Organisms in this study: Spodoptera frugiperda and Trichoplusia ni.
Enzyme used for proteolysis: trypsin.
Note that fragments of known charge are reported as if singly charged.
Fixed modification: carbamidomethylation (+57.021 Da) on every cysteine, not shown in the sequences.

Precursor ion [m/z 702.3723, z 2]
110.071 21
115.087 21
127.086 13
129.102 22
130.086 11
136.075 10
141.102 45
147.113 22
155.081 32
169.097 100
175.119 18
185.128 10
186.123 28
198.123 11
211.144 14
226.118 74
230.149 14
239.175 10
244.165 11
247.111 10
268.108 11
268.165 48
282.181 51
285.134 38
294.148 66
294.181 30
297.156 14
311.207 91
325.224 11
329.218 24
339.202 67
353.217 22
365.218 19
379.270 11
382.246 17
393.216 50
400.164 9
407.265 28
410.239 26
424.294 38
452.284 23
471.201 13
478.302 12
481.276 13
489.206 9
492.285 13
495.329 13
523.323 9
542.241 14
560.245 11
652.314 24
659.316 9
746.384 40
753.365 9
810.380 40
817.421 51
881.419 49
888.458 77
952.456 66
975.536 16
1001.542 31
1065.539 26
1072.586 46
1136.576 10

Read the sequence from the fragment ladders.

The uncharged mass of the precursor at m/z 702.3723 (2+) is 1402.730 Da.

Starting from water plus a proton (19.018), the y series reads from the C-terminus:
y1 147.113: +128.095 = K
y2 294.148: +147.035 = M(+15.99)
y3 393.216: +99.068 = V
y4 492.285: +99.069 = V
y6 753.365: +261.080 = a gap, perhaps C(+57.02) + T, or M(+15.99) + N
y7 810.380: +57.015 = G
y8 881.419: +71.039 = A
y9 952.456: +71.037 = A
y10 1065.539: +113.083 = L/I
y11 1136.576: +71.037 = A
From the last y ion to the intact peptide (MH+): 267.16 = an unresolved gap

In the b series, reading runs from the N-terminus and begins at a proton (1.007):
b? 268.165: +267.158 = an unresolved gap
b? 339.202: +71.037 = A
b? 452.284: +113.082 = L/I
b? 523.323: +71.039 = A

So far the sequence reads <267.158>ALAAG<261.080>VVM[+15.9949]K, with masses in place of the unread parts. Mass does not tell L from I, so L stands for either.

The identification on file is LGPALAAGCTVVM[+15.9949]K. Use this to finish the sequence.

The gap of 267.158 is LGP, calculated 267.158.
The gap of 261.080 is C[+57.0215]T, calculated 261.078.
The peptide's calculated mass is 1402.731 Da.

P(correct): 99%
Assigned peaks:
ion	m/z
a4	311.21
y9-CH4SO	888.46
int. GPA	226.12
b4	339.20
y9	952.46
y2	294.15
int. PAL	282.18
y8-CH4SO	817.42
y3	393.22
y8	881.42
b3	268.17
y11-CH4SO	1072.59
y7-CH4SO	746.38
y7	810.38
a5	424.29
y10-CH4SO	1001.54
y10	1065.54
y3-CH4SO	329.22
b5	452.28
y1	147.11
y1-H2O	129.10
int. PALA	353.22
y2-CH4SO	230.15
int. PALAAG	481.28
y4	492.29
a6	495.33
y1-NH3	130.09
y11	1136.58
y6	753.37
b6	523.32